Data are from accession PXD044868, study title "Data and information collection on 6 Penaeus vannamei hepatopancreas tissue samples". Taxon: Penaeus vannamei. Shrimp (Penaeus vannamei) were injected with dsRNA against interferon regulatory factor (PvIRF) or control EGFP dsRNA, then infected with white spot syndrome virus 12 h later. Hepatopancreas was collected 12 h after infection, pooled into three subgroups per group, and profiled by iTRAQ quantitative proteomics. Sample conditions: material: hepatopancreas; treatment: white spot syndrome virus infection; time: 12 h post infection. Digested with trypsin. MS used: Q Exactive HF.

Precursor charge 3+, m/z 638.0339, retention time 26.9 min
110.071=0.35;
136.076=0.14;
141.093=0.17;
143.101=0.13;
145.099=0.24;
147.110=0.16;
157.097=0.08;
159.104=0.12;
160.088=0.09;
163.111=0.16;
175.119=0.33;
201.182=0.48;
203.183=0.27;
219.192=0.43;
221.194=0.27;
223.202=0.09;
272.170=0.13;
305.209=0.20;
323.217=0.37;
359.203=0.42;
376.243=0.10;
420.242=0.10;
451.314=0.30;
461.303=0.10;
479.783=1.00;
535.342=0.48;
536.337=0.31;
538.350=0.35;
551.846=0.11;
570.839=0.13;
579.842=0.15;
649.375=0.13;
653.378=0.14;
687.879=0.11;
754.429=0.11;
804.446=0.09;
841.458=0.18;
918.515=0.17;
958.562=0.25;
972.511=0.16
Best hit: [iTRAQ8plex]-RPVSVDISTDSK[iTRAQ8plex] (confidence 99%)
PTMs: an iTRAQ 8-plex tag on the N-terminus and an iTRAQ 8-plex tag on K12
Calculated monoisotopic mass: 1911.0887 Da
Share of listed intensity explained: 30%
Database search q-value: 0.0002
Source protein: tRNA (guanine-N(7)-)-methyltransferase non-catalytic subunit (C7M84_006359, A0A3R7MFM2)
Location: 377-388
Neutral mass: 1911.080 Da
Residues whose order the peaks leave open: R1-D6
Fragment matches:
451.314 → y1+
479.783 → b6++
538.350 → y2+
570.839 → b8-H2O++
579.842 → b8++
653.378 → y3+
687.879 → b10++
754.429 → y4+
841.458 → y5+
958.562 → b6+